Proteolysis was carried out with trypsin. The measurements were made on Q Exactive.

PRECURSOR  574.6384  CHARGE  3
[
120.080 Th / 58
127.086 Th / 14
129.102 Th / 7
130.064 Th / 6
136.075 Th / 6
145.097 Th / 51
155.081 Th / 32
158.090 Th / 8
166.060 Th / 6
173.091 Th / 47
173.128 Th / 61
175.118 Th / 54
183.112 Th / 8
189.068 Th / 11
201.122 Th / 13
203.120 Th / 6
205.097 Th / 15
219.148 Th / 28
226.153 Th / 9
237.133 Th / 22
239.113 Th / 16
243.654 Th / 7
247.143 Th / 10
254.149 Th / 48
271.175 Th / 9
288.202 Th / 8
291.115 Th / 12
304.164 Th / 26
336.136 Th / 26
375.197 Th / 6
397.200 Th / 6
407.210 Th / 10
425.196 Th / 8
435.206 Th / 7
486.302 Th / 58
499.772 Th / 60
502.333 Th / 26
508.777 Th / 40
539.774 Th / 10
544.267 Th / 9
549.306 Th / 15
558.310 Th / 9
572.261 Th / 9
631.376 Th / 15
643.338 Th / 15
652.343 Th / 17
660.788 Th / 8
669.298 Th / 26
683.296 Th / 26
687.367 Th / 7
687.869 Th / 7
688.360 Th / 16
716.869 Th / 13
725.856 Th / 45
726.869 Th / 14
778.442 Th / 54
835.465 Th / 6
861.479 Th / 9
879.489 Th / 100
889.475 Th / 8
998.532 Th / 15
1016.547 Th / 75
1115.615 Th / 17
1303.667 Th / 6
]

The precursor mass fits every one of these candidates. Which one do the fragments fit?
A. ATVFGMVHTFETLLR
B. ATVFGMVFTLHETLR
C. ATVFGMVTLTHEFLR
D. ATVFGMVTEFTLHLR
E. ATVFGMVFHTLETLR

A, ATVFGMVHTFETLLR. Number of matched b and y ions: 13 for A, 9 for B, 9 for C, 9 for D and 10 for E.

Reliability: 99%
Matched peaks: Imm-F at 120.080; a2 at 145.097; b2-H2O at 155.081; y1-NH3 at 158.090; b2 at 173.091; internal TV-CO at 173.128; y1 at 175.118; internal TV-H2O at 183.112; internal GM at 189.068; internal TV at 201.122; internal FG at 205.097; internal VF-CO at 219.148; internal VH at 237.133; internal HT at 239.113; internal VF at 247.143; b3-H2O at 254.149; y2-NH3 at 271.175; y2 at 288.202; internal VFG at 304.164; internal FGM at 336.136; internal GMVH at 425.196; internal VFGM at 435.206; y8-H2O^2+ at 499.772; y4 at 502.333; y8^2+ at 508.777; y9-H2O^2+ at 549.306; y9^2+ at 558.310; y5 at 631.376; y11-H2O^2+ at 643.338; y11^2+ at 652.343; y12-H2O^2+ at 716.869; y6 at 778.442; y7-H2O at 861.479; y7 at 879.489; y8-H2O at 998.532; y8 at 1016.547; y9 at 1115.615; y11 at 1303.667